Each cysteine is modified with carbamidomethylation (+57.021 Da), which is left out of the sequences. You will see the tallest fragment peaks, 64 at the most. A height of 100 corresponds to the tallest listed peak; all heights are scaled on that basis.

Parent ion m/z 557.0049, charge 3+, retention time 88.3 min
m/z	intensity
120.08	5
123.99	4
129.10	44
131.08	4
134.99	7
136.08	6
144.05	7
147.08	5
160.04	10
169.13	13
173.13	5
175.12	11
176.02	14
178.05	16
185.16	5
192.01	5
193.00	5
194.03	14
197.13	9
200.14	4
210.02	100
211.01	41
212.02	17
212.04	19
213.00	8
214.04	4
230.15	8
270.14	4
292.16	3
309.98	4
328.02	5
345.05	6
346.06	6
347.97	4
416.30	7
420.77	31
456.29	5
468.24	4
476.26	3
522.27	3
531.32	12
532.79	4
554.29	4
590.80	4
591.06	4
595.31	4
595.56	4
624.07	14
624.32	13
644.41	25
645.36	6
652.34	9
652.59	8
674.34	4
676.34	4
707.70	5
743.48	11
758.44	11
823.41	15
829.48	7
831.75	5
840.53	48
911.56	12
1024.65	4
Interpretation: TKQSTVLAPVIDLKR
Confidence: high, 99%
Modifications: none
Molecular formula: C74H133N21O22
Theoretical neutral mass: 1667.9934 Da
Explained intensity: 29%
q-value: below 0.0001
Precursor neutral mass: 1667.993 Da
Stretches of unproven order: T1-K2, Q3-V6, L13-K14
Assigned peaks: 175.12 = y1, 200.14 = y3-NH3 2+, 230.15 = b2, 416.30 = y3, 420.77 = y7 2+, 456.29 = y8 2+, 531.32 = y4, 644.41 = y5, 645.36 = b6, 743.48 = y6, 758.44 = b7, 829.48 = b8, 840.53 = y7, 911.56 = y8, 1024.65 = y9

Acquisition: The study's record names Homo sapiens and Mus musculus. The protein sample was treated with trypsin for digestion. Tandem mass spectra were obtained on Q Exactive.